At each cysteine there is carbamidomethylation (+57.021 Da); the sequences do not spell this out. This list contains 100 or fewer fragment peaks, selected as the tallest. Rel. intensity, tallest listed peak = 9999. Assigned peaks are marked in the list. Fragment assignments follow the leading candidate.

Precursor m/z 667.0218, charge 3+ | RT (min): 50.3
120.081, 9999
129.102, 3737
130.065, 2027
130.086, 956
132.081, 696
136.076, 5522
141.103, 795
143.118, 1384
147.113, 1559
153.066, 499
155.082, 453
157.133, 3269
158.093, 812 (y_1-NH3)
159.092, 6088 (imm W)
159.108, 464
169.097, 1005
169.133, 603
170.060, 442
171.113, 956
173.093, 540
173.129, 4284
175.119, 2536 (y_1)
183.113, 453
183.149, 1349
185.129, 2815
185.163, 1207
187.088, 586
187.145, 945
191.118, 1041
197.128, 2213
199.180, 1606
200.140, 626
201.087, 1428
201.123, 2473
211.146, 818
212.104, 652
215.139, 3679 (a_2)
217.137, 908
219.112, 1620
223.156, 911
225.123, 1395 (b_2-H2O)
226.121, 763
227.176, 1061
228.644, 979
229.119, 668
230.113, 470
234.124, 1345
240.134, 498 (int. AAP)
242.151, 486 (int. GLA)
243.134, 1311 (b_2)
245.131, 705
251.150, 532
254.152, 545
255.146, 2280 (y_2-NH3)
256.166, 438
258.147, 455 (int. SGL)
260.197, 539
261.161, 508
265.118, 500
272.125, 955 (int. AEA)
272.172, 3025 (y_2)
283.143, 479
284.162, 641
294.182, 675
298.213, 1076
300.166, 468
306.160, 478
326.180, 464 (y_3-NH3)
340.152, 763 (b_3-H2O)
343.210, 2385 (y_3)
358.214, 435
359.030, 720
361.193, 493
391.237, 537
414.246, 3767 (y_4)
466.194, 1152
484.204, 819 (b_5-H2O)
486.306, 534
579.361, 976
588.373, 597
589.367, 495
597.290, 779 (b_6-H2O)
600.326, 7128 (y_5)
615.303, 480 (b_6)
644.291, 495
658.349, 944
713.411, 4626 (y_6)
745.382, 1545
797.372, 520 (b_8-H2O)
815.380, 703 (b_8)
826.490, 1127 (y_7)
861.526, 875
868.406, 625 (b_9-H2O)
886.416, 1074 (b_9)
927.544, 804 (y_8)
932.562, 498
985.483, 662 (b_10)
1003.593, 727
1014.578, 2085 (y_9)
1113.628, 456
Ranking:
1) ELDSGLAEAVSTLIWAAPR (99%)
Modified residues: none
Mass error: +0.7 ppm
Matched intensity: 38%
Protein's organism: Gallus gallus
Order not fixed by the main ion series: E1-L2, D3-L6, A7-E8

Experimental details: Sample: Gallus gallus. Experimental condition: material: enrichment culture cell pellet from caecal digesta; treatment: 13C-labelled myo-inositol, 1 mM; dose: 1 mM; time: 8 hour incubation; medium: anaerobic minimal medium, 39 °C. Peptides were produced with trypsin as the protease. Tandem mass spectra were obtained on Q Exactive HF by means of HCD fragmentation.